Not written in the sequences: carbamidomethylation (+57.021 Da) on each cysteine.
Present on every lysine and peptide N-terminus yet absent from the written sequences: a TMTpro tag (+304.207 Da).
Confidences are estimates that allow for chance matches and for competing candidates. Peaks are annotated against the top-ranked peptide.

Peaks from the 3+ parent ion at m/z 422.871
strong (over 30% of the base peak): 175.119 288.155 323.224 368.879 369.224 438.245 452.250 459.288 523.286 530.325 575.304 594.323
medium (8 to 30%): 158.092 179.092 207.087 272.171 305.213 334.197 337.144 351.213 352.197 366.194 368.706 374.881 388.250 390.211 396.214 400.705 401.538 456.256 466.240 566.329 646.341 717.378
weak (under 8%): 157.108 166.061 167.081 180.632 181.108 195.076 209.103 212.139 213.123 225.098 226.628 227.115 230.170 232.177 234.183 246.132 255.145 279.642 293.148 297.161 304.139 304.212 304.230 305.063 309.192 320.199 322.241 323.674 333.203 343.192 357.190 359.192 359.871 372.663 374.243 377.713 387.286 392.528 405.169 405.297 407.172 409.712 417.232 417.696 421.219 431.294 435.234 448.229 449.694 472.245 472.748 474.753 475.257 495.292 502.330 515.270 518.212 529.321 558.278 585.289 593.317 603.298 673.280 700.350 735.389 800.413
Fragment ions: y1 at 175.119 | y2 at 272.171 | y3 at 369.224 | y5 at 673.280 | y5²⁺ at 337.144 | y5³⁺ at 225.098 | y6²⁺ at 372.663 | b1 at 452.250 | b2 at 523.286 | b3 at 594.323 | b4²⁺ at 366.194 | b5²⁺ at 449.694 | y1-H2O at 157.108 | y1-NH3 at 158.092 | y2-NH3 at 255.145 | y3-H2O at 351.213 | y3-NH3 at 352.197 | y4-H3PO4 at 438.245 | y4-H2O at 518.212 | y5-H3PO4 at 575.304 | y5-H3PO4²⁺ at 288.155 | y6-H3PO4 at 646.341 | y6-H3PO4²⁺ at 323.674 | y7-H3PO4 at 717.378 | y7-H3PO4²⁺ at 359.192 | b2-CH4SO at 459.288 | b3-CH4SO at 530.325 | b4-H2O²⁺ at 357.190 | b5-H3PO4²⁺ at 400.705 | a2 at 495.292 | a3 at 566.329 | parent-H3PO4³⁺ at 390.211 | parent-CH4SO³⁺ at 401.538 | internal-AH-CO at 181.108 | internal-AH at 209.103 | internal-HS[Phospho] at 305.063 | whole tag at 305.213
Candidate peptides:
1. M[Oxidation]AAHS[Phospho]PPR | confident
Modified residues: oxidation on M1 and phosphorylation on S5
Calculated mass: 1265.5912 Da
Matched intensity: 64%
Cleavages seen: 7 of 7
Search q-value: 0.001
Species: Homo sapiens

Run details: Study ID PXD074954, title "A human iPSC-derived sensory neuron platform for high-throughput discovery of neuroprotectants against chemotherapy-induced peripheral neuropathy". Material from Homo sapiens was analysed. Conditions of this sample: run type: fraction series; extract: Fe-NTA phosphopeptide enrichment; fraction: 4. The digest was prepared with trypsin. Mass spectrometer Orbitrap Ascend, fragmentation HCD.